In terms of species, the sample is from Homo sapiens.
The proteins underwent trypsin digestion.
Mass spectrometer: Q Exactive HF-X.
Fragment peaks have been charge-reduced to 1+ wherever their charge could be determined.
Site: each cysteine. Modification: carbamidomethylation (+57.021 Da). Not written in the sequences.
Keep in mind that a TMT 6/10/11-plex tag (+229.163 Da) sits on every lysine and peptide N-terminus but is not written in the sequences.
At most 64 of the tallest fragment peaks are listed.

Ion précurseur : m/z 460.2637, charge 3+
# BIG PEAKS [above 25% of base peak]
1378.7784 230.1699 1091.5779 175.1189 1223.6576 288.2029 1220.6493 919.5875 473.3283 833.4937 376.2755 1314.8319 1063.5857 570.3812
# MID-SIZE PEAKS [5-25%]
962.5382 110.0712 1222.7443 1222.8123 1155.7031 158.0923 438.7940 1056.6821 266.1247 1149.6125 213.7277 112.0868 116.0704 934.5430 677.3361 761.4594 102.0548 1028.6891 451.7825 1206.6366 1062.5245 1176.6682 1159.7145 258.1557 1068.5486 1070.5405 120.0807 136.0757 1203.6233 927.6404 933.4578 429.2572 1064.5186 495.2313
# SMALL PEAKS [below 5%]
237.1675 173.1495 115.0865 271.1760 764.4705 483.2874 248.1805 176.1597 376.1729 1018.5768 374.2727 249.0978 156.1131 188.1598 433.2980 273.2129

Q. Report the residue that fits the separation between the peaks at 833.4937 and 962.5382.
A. The gap is 129.0445, which matches glutamate (E), residue mass 129.0426.

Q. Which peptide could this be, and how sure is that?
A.
1. MKDEELR (strong, 95%)

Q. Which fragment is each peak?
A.
* 102.0548 = E immonium
* 112.0868 = R-NH3 immonium
* 158.0923 = y1-NH3
* 175.1189 = y1
* 230.1699 = whole tag
* 271.1760 = y2-NH3
* 288.2029 = y2
* 833.4937 = b3
* 934.5430 = a4
* 962.5382 = b4
* 1018.5768 = y6
* 1063.5857 = a5
* 1091.5779 = b5
* 1378.7784 = p

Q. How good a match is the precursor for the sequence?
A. The calculated value is m/z 460.2637, and the resulting error is +0.1 ppm.